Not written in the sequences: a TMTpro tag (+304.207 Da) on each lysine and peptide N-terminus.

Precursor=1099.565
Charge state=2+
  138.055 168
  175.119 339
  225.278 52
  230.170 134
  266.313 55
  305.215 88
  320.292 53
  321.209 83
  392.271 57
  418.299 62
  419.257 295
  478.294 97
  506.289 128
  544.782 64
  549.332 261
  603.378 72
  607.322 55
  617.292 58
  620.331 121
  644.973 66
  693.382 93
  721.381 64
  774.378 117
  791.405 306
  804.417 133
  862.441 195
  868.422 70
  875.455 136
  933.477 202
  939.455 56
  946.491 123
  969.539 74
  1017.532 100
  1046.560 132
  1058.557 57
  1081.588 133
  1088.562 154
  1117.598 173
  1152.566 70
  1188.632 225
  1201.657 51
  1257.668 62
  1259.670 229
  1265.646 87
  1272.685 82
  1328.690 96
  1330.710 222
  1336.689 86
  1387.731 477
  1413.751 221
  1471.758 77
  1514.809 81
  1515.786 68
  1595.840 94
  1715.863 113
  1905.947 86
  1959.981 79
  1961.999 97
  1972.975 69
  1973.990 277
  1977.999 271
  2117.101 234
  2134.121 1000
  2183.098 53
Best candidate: NSNTM(ox)AAAALAAPSLGFDR (0.99)
Elemental formula: C87[13C]7H153N25[15N]2O31S
Intensity explained: 50%
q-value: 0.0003
Protein match: Aspartate dehydrogenase domain-containing protein (Aspdh, Q9DCQ2)
Protein positions: 194-212
Precursor neutral mass: 2197.115 Da
Labelled peaks:
175.12: y1+
305.22: tag ion
419.26: b1+
478.29: a2+
506.29: b2+
607.32: y5+
617.29: internal PSLGFD
620.33: b3+
693.38: a4+
721.38: b4+
774.38: y7-NH3+
791.41: y7+
804.42: b5-CH4SO+
862.44: y8+
868.42: b5+
875.46: b6-CH4SO+
933.48: y9+
939.46: b6+
946.49: b7-CH4SO+
1017.53: b8-CH4SO+
1046.56: y10+
1088.56: b9-CH4SO+
1117.60: y11+
1152.57: b9+
1188.63: y12+
1259.67: y13+
1265.65: b10+
1272.69: b11-CH4SO+
1330.71: y14+
1336.69: b11+
1413.75: y15-CH4SO+
1715.86: y18-CH4SO+

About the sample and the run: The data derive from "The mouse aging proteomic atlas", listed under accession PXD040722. Organism of origin: Mus musculus. Conditions of this sample: strain: C57BL/6J; genotype: wild type; mixed in run: ages 6, 15, 24 and 30 months. Protease: trypsin. Spectra were acquired on Orbitrap Fusion Lumos.